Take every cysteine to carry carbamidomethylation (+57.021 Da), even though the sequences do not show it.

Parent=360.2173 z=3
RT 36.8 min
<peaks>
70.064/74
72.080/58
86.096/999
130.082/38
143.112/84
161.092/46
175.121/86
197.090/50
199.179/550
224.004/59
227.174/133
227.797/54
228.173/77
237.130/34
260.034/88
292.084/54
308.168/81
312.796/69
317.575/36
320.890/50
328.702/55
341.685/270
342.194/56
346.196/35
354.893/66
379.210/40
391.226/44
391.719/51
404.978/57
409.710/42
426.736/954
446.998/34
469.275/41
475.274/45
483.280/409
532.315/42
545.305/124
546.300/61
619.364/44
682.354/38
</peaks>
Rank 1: LIAVHAGLER (confidence 0.99)
PTMs: none | Monoisotopic mass: 1077.6295 Da | Matched intensity: 71% | Bonds covered: 6 of 9 | Neutral mass: 1077.630 Da | Order taken from the database: A6-E9
Fragment annotation: 72.080 V immonium, 86.096 L/I immonium, 175.121 y1, 199.179 a2, 227.174 b2, 341.685 y6²⁺, 379.210 internal AVHA, 391.226 y7²⁺, 426.736 y8²⁺, 483.280 y9²⁺, 545.305 y5, 682.354 y6

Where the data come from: Taxonomy: Morus alba. Recorded for this sample: material: suspension culture cells; extract: total protein, phenol extraction, tryptic digest; time: 72 h. Digestion of the proteins employed trypsin. Recorded with CID fragmentation (instrument: 6550 iFunnel Q-TOF LC/MS).